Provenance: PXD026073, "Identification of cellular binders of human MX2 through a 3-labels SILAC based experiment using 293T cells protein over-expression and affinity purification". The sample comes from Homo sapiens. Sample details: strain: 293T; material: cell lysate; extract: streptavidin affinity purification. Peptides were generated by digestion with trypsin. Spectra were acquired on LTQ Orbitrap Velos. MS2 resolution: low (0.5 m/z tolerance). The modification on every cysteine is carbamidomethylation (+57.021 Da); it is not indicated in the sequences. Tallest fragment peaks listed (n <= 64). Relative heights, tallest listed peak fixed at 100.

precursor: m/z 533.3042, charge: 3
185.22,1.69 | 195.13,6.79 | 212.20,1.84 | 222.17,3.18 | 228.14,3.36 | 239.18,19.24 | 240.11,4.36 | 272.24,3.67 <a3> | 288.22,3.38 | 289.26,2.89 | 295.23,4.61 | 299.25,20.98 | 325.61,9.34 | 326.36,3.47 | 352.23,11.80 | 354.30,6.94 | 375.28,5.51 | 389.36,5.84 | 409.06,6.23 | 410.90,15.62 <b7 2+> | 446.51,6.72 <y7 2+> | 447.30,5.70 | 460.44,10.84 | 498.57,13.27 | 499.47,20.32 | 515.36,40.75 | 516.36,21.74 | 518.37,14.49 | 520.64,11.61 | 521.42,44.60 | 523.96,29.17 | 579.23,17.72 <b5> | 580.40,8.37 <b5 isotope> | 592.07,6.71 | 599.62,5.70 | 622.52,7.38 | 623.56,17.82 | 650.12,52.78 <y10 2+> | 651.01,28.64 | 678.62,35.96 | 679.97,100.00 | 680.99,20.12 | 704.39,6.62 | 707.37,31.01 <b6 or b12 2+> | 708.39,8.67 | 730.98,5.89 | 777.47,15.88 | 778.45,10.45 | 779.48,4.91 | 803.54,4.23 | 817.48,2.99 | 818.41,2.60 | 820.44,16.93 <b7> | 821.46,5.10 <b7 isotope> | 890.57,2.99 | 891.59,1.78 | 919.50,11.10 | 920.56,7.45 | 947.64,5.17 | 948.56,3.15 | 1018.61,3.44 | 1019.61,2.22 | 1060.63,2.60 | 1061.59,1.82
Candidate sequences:
1. MAPR(+10.01)LQLEK(+8.01)AAWR(+10.01), 95%
Chemical formula: C52[13C]18H116N12[15N]10O17S; Calculated monoisotopic mass: 1596.8917 Da; Intensity explained: 19%; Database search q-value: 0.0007; Protein: Ubiquitin carboxyl-terminal hydrolase 48 (USP48, Q86UV5); Location: 1-13; Protein's organism: Homo sapiens; Measured neutral mass: 1596.891 Da; Order taken from the database: M1-P3, R4-L5, E8-R13